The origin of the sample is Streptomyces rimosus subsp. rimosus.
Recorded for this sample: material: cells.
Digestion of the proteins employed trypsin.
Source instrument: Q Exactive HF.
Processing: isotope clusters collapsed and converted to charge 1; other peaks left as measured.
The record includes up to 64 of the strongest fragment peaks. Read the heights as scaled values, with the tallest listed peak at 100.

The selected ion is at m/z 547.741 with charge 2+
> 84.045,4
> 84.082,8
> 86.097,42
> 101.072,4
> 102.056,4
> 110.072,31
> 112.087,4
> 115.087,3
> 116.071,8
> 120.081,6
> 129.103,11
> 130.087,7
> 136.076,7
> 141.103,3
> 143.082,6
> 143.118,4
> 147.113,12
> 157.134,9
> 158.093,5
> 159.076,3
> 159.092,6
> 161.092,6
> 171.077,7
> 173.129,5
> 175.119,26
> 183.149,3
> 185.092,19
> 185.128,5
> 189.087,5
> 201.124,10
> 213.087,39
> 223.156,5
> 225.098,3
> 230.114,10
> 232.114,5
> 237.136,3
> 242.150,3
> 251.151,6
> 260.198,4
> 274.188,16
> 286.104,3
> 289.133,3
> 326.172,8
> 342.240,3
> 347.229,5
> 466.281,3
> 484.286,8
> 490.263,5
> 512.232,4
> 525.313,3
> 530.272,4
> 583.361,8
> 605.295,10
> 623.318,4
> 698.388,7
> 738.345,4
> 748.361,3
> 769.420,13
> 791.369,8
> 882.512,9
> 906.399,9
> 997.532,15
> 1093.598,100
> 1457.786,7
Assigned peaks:
175.119	y1 +R
274.188	y2 +V
490.263	y4 +TD
605.295	y5 +D
791.369	y6 +W
906.399	y7 +D
189.087	b2 +ST
158.093	y1-NH3
171.077	b2-H2O
286.104	b3-H2O
161.092	a2
112.087	immonium R-NH3
159.092	immonium W
Assignment: STDWDTDVR (confidence 99%)
Mods: none
Molecular formula: C45H67N13O19
Monoisotopic mass: 1093.4676 Da
Cleavages seen: 6 of 8
Protein's organism: Streptomyces rimosus
Observed mass: 1093.467 Da
Order not shown by the fragments: S1-T2, T6-D7